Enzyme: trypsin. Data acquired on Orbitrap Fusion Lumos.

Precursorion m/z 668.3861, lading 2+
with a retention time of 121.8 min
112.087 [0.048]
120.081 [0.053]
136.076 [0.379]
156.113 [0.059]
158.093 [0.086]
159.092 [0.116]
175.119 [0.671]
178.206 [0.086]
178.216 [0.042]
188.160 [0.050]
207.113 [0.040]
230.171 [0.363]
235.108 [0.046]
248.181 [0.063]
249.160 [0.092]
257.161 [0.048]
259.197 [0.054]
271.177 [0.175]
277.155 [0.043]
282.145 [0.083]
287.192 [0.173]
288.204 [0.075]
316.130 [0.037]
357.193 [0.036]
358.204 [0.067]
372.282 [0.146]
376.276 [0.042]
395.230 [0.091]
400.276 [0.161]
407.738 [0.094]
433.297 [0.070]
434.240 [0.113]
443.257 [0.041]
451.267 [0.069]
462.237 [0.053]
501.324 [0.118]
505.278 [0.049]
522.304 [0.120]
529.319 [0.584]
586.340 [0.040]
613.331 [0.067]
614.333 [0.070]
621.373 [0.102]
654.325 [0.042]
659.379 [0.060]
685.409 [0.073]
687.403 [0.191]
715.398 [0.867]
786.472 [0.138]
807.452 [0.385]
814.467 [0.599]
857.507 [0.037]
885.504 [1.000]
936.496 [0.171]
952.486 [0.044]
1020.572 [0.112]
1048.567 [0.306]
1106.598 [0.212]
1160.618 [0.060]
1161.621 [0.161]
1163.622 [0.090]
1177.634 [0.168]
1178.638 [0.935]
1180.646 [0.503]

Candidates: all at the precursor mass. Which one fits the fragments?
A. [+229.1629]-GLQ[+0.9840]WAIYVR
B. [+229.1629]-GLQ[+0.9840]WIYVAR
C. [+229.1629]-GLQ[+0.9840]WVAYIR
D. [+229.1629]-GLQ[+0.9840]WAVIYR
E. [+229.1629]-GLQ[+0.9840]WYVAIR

C, peptide [+229.1629]-GLQ[+0.9840]WVAYIR.

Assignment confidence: very high, 99%
Identified fragments: 175.119: y1+, 288.204: y2+, 451.267: y3+, 522.304: y4+, 621.373: y5+, 807.452: y6+, 936.496: y7+, 287.192: b1+, 400.276: b2+, 529.319: b3+, 715.398: b4+, 814.467: b5+, 885.504: b6+, 1048.567: b7+, 158.093: y1-NH3+, 271.177: y2-NH3+, 434.240: y3-NH3+, 505.278: y4-NH3+, 259.197: a1+, 372.282: a2+, 501.324: a3+, 687.403: a4+, 786.472: a5+, 857.507: a6+, 1020.572: a7+, 659.379: prec-H2O++, 207.113: internal AY-CO, 235.108: internal AY, 249.160: internal YI-CO, 277.155: internal YI, 316.130: internal Q[+0.9840]W, 357.193: internal WVA, 112.087: Imm-R-NH3, 136.076: Imm-Y, 159.092: Imm-W, 230.171: intact tag